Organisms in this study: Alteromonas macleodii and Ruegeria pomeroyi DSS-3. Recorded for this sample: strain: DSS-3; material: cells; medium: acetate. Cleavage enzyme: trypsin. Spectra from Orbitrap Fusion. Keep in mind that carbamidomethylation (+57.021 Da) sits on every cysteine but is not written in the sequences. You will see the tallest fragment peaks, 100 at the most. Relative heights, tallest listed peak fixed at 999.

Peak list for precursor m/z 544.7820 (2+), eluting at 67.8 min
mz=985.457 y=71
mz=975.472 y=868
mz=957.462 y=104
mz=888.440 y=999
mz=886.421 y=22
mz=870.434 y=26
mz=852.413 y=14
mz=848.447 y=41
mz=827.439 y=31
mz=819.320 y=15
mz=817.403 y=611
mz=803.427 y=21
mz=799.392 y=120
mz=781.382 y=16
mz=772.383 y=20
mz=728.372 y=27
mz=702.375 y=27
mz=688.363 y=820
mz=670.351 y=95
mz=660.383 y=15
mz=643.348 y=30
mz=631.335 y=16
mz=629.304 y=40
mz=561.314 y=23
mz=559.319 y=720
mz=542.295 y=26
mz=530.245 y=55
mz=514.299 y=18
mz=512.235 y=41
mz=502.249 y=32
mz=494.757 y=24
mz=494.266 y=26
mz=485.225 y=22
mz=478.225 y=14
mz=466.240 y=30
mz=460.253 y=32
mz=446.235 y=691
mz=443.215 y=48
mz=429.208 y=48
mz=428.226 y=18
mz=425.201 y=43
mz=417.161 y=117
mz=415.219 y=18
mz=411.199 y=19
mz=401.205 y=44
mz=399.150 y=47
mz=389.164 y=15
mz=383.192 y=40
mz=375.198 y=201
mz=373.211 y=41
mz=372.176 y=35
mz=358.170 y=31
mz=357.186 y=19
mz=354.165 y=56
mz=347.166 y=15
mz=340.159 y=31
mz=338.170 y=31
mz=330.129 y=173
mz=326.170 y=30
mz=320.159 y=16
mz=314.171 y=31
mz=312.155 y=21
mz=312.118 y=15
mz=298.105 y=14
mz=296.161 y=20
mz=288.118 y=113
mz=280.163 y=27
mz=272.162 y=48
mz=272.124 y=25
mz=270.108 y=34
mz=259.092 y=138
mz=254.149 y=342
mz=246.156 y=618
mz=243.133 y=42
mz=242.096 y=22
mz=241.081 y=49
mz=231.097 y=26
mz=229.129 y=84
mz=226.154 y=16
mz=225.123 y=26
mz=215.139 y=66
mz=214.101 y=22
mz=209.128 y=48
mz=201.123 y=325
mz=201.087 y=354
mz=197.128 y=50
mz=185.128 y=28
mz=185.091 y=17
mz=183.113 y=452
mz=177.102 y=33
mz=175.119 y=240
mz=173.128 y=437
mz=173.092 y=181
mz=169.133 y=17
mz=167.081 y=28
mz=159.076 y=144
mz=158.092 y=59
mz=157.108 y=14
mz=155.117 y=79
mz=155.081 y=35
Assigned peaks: 175.119 -> y1 +R, 246.156 -> y2 +A, 375.198 -> y3 +E, 446.235 -> y4 +A, 559.319 -> y5 +I, 280.163 -> y5^2, 688.363 -> y6 +E, 817.403 -> y7 +E, 888.440 -> y8 +A, 975.472 -> y9 +S, 201.123 -> b2 +LS, 272.162 -> b3 +A, 401.205 -> b4 +E, 530.245 -> b5 +E, 157.108 -> y1-H2O, 158.092 -> y1-NH3, 229.129 -> y2-NH3, 357.186 -> y3-H2O, 358.170 -> y3-NH3, 428.226 -> y4-H2O, 429.208 -> y4-NH3, 542.295 -> y5-NH3, 670.351 -> y6-H2O, 799.392 -> y7-H2O, 870.434 -> y8-H2O, 957.462 -> y9-H2O, 183.113 -> b2-H2O, 254.149 -> b3-H2O, 383.192 -> b4-H2O, 512.235 -> b5-H2O, 173.128 -> a2, 373.211 -> a4, 502.249 -> a5, 159.076 -> int SA, 173.092 -> int AE-CO, 185.128 -> int IA, 201.087 -> int AE, 215.139 -> int EI-CO, 225.123 -> int EI-H2O, 231.097 -> int EE-CO, 241.081 -> int EE-H2O, 243.133 -> int EI, 259.092 -> int EE, 270.108 -> int SAE-H2O, 272.124 -> int AEA, 288.118 -> int SAE, 296.161 -> int EIA-H2O, 312.118 -> int AEE-H2O, 314.171 -> int EIA, 330.129 -> int AEE, 354.165 -> int EEI-H2O, 372.176 -> int EEI, 417.161 -> int SAEE, 443.215 -> int AEEI
Candidates:
1. LSAEEIAEAR [99%]
PTMs: none | Elemental formula: C45H77N13O18 | Mass error: -1.4 ppm | Explained intensity: 89% | Source protein: TRAP transporter, DctM subunit, putative (SPO2571, Q5LQC1) | Protein positions: 402-411